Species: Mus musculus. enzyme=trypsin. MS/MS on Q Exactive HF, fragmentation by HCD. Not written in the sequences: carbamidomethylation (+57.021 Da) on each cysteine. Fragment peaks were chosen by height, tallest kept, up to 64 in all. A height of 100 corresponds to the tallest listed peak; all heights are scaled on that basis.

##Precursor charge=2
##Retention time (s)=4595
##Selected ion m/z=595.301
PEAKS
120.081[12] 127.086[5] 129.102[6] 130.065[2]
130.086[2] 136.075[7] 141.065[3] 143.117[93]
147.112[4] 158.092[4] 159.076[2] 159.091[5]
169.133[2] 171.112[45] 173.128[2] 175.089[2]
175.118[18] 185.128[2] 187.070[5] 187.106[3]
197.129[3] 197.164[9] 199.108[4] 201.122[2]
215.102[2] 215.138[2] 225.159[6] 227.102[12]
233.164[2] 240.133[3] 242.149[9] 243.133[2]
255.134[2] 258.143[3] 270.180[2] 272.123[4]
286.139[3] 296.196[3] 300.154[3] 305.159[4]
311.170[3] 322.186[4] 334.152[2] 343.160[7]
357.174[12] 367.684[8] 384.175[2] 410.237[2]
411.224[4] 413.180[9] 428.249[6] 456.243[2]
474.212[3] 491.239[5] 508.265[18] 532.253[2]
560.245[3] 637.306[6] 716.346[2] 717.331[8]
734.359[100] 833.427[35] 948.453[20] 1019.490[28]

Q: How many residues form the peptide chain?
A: It contains 10 residues.

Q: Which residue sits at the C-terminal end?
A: Arginine (R).

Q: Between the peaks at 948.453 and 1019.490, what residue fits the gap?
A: The distance between the peaks is 71.037, which fits the residue mass of alanine (A), 71.037.

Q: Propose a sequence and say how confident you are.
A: GIADVPEWFR (prob. 99%)

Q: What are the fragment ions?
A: 120.081 -> imm F | 143.117 -> a(2) | 158.092 -> y(1)-NH3 | 159.076 -> int(AD-CO) | 159.091 -> imm W | 169.133 -> int(VP-CO) | 171.112 -> b(2) | 175.118 -> y(1) | 185.128 -> int(IA) | 187.070 -> int(AD) | 187.106 -> int(DV-CO) | 197.129 -> int(VP) | 199.108 -> int(PE-CO) | 215.102 -> int(DV) | 227.102 -> int(PE) | 242.149 -> b(3) | 286.139 -> int(ADV) | 300.154 -> int(IAD) | 305.159 -> y(2)-NH3 | 322.186 -> y(2) | 334.152 -> int(WF) | 357.174 -> b(4) | 367.684 -> y(5)++ | 413.180 -> int(PEW) | 428.249 -> a(5) | 456.243 -> b(5) | 491.239 -> y(3)-NH3 | 508.265 -> y(3) | 560.245 -> int(PEWF) | 637.306 -> y(4) | 716.346 -> y(5)-H2O | 717.331 -> y(5)-NH3 | 734.359 -> y(5) | 833.427 -> y(6) | 948.453 -> y(7) | 1019.490 -> y(8)